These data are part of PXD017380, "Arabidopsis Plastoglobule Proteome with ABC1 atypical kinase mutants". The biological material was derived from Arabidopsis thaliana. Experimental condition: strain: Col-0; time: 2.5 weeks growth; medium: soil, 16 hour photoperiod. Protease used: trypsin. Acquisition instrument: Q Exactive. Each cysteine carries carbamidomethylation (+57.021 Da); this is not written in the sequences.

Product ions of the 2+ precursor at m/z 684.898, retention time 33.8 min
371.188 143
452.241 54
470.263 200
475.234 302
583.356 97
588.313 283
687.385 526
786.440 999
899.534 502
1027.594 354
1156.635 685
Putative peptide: VIEQIVVIGQDR
Match probability: 0.99
Also possible: n/a
Monoisotopic mass: 1367.7773 Da
Share of listed intensity explained: 95%
Backbone bonds with an ion: 7 of 11
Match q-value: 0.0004
Residues whose order the peaks leave open: V1-I2, G9-R12
Fragment ions: 475.23 y4 | 588.31 y5 | 687.39 y6 | 786.44 y7 | 899.53 y8 | 1027.59 y9 | 1156.64 y10 | 470.26 b4 | 583.36 b5